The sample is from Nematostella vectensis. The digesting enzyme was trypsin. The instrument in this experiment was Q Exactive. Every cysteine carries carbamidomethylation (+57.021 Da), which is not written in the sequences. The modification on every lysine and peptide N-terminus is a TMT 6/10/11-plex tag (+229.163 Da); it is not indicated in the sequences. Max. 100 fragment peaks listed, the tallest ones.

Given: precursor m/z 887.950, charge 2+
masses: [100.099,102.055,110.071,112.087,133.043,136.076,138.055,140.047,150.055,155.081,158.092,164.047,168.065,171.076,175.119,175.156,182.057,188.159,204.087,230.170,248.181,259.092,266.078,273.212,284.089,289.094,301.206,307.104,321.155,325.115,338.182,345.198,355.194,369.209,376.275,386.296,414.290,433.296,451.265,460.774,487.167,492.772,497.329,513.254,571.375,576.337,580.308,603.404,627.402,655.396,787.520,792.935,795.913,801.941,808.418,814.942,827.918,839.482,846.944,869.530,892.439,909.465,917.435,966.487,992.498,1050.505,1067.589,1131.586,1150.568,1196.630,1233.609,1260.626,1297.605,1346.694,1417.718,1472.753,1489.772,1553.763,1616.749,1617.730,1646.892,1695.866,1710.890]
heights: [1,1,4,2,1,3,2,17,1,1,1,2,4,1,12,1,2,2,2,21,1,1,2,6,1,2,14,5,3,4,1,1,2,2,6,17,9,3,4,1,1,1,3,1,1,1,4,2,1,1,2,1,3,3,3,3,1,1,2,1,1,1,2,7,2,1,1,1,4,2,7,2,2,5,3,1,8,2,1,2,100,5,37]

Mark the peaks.
230.170 = whole tag, 386.296 = a2, 301.206 = b1, 175.119 = y1, 414.290 = b2, 273.212 = a1, 580.308 = y4, 1150.568 = y10-CH4SO, 451.265 = y3, 321.155 = y2-NH3, 136.076 = Imm-Y, 808.418 = y6, 497.329 = b3-CH4SO, 1297.605 = y11-CH4SO, 992.498 = y8-CH4SO, 1260.626 = b10-CH4SO, 112.087 = Imm-R-NH3, 892.439 = y7-NH3, 338.182 = y2, 909.465 = y7, 1131.586 = b9-CH4SO, 102.055 = Imm-E, 158.092 = y1-NH3, 655.396 = b5-CH4SO

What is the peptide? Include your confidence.
AIM[+15.9949]GTM[+15.9949]TVEEIYR
Match probability: 99%

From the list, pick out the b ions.
b1 and b2.

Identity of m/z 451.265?
The ion y3 accounts for m/z 451.265: the last 3 residues (IYR), charge 1+.

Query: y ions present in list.
y1, y2, y3, y4, y6 and y7.